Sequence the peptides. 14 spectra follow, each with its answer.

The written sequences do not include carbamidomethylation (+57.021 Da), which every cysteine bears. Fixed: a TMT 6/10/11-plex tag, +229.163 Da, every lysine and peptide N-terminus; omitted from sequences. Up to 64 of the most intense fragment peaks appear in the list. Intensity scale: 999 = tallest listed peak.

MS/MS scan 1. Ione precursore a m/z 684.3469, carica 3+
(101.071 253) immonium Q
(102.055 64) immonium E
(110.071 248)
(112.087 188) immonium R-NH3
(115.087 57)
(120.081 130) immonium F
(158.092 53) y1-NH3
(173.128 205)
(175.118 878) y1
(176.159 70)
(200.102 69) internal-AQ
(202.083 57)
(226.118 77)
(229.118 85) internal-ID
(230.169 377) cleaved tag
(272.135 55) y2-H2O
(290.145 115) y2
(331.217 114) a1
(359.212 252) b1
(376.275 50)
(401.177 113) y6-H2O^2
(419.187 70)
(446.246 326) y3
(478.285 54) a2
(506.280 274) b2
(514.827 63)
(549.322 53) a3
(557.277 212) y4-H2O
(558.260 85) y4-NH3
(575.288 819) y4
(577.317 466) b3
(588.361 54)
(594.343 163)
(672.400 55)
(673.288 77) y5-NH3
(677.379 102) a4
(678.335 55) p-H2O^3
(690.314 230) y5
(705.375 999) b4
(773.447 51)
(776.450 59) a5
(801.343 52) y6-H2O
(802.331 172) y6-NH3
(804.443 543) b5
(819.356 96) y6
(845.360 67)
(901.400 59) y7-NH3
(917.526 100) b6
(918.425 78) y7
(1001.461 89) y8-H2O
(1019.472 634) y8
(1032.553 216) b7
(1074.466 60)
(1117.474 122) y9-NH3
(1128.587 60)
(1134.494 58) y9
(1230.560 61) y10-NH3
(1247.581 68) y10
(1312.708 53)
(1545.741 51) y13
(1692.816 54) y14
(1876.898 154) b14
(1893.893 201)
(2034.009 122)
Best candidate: EFAQVIDTVEDERDR (prob. 0.99)
PTMs: only the fixed ones; Error: +0.9 ppm; Cleavages seen: 14 of 14; Source protein: Rho GTPase-activating protein 26 (NEMVEDRAFT_v1g201260, A7RS04)

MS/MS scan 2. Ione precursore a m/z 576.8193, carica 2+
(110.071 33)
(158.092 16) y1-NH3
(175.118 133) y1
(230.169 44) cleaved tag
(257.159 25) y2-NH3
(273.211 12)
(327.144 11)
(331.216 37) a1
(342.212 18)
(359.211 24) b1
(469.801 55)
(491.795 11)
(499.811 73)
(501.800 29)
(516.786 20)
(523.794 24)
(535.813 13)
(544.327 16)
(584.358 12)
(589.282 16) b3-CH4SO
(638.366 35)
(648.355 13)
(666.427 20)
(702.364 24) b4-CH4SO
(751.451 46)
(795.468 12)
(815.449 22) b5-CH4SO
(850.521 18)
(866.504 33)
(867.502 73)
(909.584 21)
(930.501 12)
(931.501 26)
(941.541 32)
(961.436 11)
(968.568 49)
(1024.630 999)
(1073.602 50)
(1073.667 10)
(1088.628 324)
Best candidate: EM[+15.9949]M[+15.9949]IIVR (prob. 0.90)
PTMs: oxidation on M2 and oxidation on M3; Error: -0.4 ppm; Cleavages seen: 2 of 6; Source protein: Uncharacterized protein (NEMVEDRAFT_v1g238064, A7RGF1)

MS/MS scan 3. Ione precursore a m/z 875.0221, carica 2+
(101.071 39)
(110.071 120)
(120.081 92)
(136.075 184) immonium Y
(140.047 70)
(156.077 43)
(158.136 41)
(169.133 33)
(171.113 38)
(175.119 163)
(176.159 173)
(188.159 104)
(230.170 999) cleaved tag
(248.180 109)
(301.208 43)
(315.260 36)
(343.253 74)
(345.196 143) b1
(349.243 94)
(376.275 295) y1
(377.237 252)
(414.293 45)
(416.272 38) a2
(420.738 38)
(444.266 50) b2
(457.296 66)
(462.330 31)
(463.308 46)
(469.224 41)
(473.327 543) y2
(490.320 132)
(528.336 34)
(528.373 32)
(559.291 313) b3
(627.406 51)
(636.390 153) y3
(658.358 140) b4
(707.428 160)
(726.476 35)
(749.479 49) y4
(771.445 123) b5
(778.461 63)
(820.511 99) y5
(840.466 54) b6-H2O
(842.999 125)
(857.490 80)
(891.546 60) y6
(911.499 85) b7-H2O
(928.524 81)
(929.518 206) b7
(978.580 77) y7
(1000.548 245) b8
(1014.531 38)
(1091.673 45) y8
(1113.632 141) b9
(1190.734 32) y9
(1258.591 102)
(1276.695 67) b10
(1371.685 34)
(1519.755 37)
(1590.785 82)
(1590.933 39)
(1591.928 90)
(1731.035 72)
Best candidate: DVDVLSAALYPK (prob. 0.90)
PTMs: only the fixed ones; Error: +9.8 ppm; Cleavages seen: 11 of 11

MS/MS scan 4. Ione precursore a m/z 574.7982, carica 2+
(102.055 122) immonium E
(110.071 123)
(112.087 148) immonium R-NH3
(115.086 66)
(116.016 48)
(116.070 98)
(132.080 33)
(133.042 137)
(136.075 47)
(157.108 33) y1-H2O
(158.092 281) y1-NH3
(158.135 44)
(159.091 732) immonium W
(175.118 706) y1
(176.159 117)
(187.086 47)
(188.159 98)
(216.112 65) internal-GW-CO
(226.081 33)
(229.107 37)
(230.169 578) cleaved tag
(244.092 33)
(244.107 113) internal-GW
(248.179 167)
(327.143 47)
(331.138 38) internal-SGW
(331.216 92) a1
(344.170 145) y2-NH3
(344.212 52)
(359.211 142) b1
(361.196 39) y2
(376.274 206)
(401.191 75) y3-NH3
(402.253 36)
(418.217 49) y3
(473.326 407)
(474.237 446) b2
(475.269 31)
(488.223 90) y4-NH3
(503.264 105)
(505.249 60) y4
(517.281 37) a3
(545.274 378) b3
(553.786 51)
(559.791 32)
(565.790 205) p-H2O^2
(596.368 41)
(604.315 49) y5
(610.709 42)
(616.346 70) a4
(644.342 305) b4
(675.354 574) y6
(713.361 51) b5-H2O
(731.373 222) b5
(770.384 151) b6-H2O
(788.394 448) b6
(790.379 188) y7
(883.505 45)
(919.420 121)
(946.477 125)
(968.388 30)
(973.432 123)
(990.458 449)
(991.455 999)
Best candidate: EDAVSGWR (prob. 0.99)
PTMs: only the fixed ones; Error: -0.5 ppm; Cleavages seen: 7 of 7; Source protein: Nucleoside diphosphate kinase-like domain-containing protein (NEMVEDRAFT_v1g101462, A7S268)

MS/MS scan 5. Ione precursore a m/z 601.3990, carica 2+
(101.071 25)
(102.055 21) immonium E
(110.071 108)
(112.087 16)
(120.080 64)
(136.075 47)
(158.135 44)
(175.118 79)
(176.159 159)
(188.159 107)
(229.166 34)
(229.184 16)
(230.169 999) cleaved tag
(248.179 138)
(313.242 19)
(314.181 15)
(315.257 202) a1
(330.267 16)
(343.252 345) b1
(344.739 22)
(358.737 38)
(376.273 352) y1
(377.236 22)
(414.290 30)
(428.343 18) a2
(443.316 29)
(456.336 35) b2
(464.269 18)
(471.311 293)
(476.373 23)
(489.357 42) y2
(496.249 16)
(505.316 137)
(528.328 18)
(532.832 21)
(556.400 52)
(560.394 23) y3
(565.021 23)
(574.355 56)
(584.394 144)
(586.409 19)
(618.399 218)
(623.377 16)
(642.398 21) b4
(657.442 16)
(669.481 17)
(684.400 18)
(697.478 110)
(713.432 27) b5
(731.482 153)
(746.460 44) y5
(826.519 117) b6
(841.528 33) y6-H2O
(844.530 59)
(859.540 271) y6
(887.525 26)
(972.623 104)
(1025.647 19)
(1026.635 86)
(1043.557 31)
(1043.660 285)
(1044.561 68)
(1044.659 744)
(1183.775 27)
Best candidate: LLGEALK (prob. 0.90)
PTMs: only the fixed ones; Error: -1.1 ppm; Cleavages seen: 5 of 6

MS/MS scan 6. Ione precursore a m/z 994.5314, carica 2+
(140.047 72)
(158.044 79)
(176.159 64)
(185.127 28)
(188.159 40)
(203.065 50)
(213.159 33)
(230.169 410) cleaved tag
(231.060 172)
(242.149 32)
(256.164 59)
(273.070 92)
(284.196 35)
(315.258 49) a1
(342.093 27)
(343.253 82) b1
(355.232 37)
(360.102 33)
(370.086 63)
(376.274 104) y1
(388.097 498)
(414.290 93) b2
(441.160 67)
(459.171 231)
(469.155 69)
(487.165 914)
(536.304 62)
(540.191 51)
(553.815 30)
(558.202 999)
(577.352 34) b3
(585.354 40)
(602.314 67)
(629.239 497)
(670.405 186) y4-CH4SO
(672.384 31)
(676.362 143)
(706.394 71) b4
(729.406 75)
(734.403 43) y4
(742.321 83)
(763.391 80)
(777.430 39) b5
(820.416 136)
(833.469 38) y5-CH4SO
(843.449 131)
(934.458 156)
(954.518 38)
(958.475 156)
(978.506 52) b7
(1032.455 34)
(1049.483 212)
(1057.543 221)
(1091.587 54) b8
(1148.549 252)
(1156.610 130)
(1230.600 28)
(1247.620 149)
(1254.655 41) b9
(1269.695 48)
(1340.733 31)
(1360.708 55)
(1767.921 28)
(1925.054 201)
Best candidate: LAYEASNLYPNM[+15.9949]K (prob. 0.90)
PTMs: oxidation on M12; Error: -0.4 ppm; Cleavages seen: 9 of 12; Source protein: Acetylserotonin O-methyltransferase (NEMVEDRAFT_v1g149524, A7T7Y8)

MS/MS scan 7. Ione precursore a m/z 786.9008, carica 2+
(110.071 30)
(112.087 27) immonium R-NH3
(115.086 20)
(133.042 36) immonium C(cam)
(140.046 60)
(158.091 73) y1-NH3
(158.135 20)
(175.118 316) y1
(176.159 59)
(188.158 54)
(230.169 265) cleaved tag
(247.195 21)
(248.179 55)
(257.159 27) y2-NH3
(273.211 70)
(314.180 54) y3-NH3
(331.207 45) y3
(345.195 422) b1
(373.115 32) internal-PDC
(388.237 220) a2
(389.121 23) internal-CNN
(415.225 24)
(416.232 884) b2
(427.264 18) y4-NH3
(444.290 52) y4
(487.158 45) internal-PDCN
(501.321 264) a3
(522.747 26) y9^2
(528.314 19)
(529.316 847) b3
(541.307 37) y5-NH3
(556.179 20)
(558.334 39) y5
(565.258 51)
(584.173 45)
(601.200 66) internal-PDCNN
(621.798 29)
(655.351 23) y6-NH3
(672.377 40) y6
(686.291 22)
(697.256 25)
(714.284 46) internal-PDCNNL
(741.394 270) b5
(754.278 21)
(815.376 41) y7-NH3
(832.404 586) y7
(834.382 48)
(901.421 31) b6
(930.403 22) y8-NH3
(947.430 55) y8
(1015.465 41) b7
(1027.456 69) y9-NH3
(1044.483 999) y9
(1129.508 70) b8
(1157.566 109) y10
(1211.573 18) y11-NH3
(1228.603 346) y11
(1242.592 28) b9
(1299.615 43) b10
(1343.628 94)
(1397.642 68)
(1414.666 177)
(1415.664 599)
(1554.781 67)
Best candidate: DAIPDCNNLGVR (prob. 0.99)
PTMs: only the fixed ones; Error: -3.7 ppm; Cleavages seen: 11 of 11; Source protein: Fumarylacetoacetase-like C-terminal domain-containing protein (NEMVEDRAFT_v1g245160, A7SGM7)

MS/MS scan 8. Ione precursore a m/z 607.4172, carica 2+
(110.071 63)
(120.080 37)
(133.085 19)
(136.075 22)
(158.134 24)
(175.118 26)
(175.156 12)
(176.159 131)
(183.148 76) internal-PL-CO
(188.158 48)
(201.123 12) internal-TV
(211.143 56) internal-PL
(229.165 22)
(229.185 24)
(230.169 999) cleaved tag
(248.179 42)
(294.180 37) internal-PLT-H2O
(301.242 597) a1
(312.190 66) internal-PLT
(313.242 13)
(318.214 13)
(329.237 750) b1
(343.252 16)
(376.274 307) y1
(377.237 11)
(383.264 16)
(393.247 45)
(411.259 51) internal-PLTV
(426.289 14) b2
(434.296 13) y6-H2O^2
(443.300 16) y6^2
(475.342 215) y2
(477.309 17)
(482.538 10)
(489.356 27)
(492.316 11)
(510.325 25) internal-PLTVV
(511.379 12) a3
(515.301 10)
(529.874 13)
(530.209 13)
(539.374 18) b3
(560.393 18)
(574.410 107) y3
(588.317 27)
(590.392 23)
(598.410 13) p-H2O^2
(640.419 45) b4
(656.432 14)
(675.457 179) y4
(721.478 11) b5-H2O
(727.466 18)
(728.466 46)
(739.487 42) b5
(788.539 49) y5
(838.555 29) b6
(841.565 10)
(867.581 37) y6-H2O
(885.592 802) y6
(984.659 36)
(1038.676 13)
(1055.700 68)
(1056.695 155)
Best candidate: VPLTVVK (prob. 0.99)
PTMs: only the fixed ones; Error: -1.1 ppm; Cleavages seen: 6 of 6

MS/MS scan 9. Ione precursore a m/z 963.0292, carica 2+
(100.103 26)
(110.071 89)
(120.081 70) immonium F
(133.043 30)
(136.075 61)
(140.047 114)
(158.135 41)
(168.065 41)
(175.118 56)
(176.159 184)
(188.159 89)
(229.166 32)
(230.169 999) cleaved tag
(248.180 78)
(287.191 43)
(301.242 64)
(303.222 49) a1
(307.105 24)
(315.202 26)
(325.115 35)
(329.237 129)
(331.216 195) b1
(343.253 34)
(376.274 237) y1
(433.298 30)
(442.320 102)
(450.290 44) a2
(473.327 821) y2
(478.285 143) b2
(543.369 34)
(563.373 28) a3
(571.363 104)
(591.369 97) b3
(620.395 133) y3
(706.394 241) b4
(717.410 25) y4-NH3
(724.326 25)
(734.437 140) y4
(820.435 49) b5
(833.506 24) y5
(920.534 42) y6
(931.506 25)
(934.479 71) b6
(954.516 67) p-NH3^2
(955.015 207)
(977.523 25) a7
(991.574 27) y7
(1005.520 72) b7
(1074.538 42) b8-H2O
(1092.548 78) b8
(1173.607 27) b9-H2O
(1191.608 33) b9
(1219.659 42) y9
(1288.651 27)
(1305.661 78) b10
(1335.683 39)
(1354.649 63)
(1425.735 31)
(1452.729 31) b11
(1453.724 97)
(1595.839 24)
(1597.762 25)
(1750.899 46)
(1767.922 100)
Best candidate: TFLDNNASVNFPK (prob. 0.99)
PTMs: only the fixed ones; Error: -1.1 ppm; Cleavages seen: 12 of 12; Source protein: Uncharacterized protein (NEMVEDRAFT_v1g221185, A7T238)

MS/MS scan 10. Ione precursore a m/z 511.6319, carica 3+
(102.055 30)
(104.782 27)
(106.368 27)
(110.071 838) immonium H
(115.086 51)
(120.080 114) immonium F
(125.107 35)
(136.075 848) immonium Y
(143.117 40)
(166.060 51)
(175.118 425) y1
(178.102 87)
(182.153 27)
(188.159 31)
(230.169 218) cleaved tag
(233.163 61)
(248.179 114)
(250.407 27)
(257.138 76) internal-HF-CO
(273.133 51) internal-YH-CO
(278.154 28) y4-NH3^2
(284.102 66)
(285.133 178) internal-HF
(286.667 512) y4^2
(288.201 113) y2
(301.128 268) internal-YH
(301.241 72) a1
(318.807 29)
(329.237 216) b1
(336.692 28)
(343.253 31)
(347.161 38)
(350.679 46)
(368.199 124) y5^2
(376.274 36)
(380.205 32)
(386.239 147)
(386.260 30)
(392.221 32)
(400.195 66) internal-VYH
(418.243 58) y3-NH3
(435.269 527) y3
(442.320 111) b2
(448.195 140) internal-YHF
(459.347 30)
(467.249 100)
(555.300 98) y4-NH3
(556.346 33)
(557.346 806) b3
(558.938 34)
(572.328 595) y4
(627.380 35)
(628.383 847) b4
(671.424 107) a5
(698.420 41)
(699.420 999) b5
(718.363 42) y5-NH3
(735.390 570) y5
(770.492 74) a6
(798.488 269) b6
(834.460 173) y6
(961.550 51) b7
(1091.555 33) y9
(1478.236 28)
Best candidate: VIDAAVYHFLR (prob. 0.99)
PTMs: only the fixed ones; Error: +1.6 ppm; Cleavages seen: 10 of 10; Source protein: Bystin (bysl, A7S7F2)

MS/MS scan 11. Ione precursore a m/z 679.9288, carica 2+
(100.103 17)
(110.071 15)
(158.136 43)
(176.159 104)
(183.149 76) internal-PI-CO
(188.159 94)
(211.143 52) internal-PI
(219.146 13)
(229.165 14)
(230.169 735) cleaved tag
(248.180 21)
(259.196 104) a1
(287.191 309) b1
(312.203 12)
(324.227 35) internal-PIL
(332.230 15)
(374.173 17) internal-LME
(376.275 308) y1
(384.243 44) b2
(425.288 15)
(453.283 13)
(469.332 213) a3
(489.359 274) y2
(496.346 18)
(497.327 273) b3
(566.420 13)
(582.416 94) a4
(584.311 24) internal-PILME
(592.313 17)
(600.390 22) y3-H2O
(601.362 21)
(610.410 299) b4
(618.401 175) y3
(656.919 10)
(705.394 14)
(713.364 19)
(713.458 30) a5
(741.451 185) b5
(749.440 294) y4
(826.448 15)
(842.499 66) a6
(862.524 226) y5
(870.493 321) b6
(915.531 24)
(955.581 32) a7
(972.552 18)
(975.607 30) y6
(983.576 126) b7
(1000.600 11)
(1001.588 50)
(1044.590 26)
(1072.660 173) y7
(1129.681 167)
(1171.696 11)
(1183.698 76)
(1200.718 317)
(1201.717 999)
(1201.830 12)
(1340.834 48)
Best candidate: GPILMELK (prob. 0.99)
PTMs: only the fixed ones; Error: +1.6 ppm; Cleavages seen: 7 of 7; Source protein: Pyruvate dehydrogenase E1 component subunit alpha (NEMVEDRAFT_v1g233533, A7SRY1)

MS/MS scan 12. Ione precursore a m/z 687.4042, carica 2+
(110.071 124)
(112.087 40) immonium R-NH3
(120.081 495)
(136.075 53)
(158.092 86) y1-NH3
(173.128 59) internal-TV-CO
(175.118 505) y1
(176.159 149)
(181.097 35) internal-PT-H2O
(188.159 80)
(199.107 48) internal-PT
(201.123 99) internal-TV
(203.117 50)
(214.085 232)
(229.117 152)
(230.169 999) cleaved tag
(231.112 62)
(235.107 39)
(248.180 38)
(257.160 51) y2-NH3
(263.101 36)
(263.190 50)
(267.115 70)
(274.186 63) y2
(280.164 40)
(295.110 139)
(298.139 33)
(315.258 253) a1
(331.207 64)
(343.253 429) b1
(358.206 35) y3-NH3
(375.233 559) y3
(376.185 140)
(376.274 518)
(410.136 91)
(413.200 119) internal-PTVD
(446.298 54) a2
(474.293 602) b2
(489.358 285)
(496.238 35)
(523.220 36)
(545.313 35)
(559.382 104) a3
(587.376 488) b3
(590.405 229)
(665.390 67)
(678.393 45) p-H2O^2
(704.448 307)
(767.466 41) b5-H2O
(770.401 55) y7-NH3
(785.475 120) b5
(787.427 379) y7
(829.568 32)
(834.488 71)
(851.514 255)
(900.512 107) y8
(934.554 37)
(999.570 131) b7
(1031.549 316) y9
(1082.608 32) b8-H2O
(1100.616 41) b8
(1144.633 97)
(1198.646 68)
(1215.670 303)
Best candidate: IMIPTVDTVR (prob. 0.99)
PTMs: only the fixed ones; Error: -0.9 ppm; Cleavages seen: 7 of 9; Source protein: Dynein axonemal heavy chain 2 (NEMVEDRAFT_v1g173194, A7SQG6)

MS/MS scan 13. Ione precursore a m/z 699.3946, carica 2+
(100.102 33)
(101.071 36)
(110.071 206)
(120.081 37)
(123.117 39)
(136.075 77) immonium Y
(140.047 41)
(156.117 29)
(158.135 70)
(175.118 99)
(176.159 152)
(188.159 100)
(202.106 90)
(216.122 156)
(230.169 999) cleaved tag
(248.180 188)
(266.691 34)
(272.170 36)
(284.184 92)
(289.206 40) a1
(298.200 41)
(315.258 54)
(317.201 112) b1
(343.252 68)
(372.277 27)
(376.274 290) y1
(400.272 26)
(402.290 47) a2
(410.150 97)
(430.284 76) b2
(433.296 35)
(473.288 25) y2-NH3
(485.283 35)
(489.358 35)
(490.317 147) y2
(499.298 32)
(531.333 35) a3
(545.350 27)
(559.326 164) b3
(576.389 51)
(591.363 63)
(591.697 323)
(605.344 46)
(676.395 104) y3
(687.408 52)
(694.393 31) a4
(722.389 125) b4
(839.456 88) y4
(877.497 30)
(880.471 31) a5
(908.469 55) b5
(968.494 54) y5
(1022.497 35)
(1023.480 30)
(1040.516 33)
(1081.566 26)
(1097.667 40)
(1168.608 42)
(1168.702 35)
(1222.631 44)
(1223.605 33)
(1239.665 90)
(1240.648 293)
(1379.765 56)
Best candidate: SLEYWNK (prob. 0.99)
PTMs: only the fixed ones; Error: -0.7 ppm; Cleavages seen: 6 of 6; Source protein: VOC domain-containing protein (NEMVEDRAFT_v1g179620, A7RM33)

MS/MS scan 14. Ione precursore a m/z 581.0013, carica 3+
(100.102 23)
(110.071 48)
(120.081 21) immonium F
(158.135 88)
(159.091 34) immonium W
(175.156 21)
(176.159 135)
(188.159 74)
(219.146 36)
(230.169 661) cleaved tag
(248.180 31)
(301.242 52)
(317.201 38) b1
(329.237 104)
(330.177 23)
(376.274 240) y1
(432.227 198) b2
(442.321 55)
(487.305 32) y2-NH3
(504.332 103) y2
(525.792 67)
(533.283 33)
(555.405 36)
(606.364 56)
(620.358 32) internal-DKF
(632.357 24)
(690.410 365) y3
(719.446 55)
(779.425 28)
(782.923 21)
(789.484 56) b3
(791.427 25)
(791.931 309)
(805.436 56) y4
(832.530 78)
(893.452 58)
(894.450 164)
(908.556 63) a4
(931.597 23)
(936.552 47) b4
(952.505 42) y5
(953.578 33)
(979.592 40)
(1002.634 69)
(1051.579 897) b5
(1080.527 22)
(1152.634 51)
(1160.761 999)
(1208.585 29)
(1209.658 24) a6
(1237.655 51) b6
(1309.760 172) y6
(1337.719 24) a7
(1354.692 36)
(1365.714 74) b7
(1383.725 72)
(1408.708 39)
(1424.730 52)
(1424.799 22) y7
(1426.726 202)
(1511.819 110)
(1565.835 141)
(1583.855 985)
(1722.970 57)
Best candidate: SDKFDWQK (prob. 0.99)
PTMs: only the fixed ones; Error: +0.3 ppm; Cleavages seen: 7 of 7; Source protein: Trypsin-containing gene product A (trypsin A, A0A1T4JH19)

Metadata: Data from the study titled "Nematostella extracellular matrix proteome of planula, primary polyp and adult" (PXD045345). Source species: Nematostella vectensis. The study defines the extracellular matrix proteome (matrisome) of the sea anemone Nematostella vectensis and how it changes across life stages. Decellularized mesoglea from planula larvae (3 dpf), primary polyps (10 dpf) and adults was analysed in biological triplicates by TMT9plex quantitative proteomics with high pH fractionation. Digested with trypsin. Recorded on Q Exactive.